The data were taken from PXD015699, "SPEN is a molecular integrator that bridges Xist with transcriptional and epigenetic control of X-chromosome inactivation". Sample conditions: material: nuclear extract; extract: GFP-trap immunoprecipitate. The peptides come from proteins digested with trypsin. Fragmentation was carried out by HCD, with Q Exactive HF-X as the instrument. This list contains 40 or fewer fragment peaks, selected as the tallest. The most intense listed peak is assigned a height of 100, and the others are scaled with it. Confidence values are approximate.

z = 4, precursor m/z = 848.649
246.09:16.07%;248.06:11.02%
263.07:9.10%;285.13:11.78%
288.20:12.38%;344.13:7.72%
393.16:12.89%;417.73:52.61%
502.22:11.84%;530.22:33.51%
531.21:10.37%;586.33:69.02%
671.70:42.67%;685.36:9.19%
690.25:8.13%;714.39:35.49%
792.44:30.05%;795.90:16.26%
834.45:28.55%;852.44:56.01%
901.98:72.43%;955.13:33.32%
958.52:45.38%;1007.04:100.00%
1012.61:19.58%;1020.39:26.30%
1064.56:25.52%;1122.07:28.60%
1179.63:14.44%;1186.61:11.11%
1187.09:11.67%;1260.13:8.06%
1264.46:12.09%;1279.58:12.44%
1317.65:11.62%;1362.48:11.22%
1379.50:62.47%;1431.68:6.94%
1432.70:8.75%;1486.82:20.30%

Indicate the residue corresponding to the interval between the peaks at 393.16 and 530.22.
A difference of 137.06 is observed; it matches histidine (H), residue mass 137.06.

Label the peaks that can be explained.
y7+ 834.45
y7++ 417.73
y13++ 795.90
y14++ +L 852.44
y15++ +V 901.98
y16++ +L 958.52
y17++ +P 1007.04
y17+++ 671.70
y18++ +D 1064.56
y19++ +D 1122.07
y21++ +FE 1260.13
y22++ +D 1317.65
y24++ +PM 1431.68
b2+ +NM 246.09
b3+ +F 393.16
b4+ +H 530.22
b11+ 1379.50
b11++ 690.25
b21++ 1279.58
b11-NH3+ 1362.48
a4+ 502.22
FH internal 285.13
PMD internal 344.13

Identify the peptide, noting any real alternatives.
NMFHPMDFEDDPLVLNEIREDLRVECSK
Estimated confidence: near certain, 99%

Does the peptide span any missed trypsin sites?
Yes, 2: after R19 and R23.

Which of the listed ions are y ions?
y7, y13, y14, y15, y16, y17, y18, y19, y21, y22 and y24.